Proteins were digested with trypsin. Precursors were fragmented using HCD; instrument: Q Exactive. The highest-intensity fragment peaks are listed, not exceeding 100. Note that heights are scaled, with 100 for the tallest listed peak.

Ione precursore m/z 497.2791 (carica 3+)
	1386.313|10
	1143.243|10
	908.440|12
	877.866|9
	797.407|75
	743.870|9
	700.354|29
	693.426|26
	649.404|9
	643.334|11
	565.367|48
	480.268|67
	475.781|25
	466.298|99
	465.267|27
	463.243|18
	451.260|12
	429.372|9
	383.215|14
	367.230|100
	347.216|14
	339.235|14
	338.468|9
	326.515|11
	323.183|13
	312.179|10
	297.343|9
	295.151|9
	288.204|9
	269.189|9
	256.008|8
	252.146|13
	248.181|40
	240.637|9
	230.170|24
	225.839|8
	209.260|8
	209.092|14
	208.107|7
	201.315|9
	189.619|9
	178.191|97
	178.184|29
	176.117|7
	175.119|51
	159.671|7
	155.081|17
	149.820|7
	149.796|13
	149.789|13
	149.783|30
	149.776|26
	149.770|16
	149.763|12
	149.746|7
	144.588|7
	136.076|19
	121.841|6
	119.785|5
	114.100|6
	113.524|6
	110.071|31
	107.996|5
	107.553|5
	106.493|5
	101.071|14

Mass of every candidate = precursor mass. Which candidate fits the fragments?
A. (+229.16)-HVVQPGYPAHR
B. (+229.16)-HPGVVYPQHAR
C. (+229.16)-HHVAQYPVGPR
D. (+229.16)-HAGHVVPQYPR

Option A. Matching b and y ions: 13 for A, 3 for B, 2 for C and 2 for D.

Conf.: 99%
Fragment matches: [(367.230, "b1"), (466.298, "b2"), (797.407, "y7"), (480.268, "y4"), (175.119, "y1"), (565.367, "b3"), (110.071, "H immonium"), (700.354, "y6"), (693.426, "b4"), (230.170, "cleaved tag"), (136.076, "Y immonium"), (155.081, "int. PG"), (383.215, "y3"), (339.235, "a1"), (347.216, "b4²⁺"), (101.071, "Q immonium"), (908.440, "y8-NH3"), (643.334, "y5"), (312.179, "y2"), (240.637, "y4²⁺"), (295.151, "y2-NH3")]